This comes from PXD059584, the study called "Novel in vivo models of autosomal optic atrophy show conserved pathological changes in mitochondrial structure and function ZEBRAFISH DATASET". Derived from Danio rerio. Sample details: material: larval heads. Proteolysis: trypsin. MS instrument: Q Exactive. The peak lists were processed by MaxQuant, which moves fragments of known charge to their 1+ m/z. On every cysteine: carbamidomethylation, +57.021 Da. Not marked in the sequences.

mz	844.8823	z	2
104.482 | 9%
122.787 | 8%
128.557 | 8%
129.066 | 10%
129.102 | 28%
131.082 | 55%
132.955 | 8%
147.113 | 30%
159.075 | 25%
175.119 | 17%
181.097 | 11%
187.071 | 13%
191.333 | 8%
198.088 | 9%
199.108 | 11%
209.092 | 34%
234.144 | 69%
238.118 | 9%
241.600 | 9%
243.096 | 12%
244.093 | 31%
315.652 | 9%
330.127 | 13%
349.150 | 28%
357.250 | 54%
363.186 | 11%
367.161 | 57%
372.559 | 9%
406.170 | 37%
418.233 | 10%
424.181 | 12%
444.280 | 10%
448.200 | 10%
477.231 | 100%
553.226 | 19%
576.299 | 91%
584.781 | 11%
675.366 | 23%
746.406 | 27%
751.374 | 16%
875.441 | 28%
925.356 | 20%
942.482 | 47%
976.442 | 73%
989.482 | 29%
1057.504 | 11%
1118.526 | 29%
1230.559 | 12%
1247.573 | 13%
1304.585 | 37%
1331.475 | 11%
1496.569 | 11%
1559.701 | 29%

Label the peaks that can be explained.
y1-H2O = 129.102, internal GT-CO = 131.082, y1 = 147.113, internal GT = 159.075, internal GE = 187.071, a2 = 199.108, b2-H2O = 209.092, y2 = 234.144, internal EN = 244.093, y3 = 363.186, b4-H2O = 367.161, b5-H2O = 424.181, y4 = 477.231, b6-H2O = 553.226, y5 = 576.299, y6 = 675.366, y7 = 746.406, y8 = 875.441, b9-H2O = 925.356, y9 = 989.482, y10 = 1118.526, y11-NH3 = 1230.559, y11 = 1247.573, y12 = 1304.585, y15 = 1559.701

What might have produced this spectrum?
EPGTGEENEAVVNESK
Reliability: high, 99%

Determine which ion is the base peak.
The peak at m/z 477.231 is the ion y4, which here means the last 4 residues (NESK), charge 1+.

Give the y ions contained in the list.
y1, y2, y3, y4, y5, y6, y7, y8, y9, y10, y11, y12 and y15.

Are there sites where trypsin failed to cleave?
None.

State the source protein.
CAAX prenyl protease (zmpste24, Q802Z1), residues 292 to 307.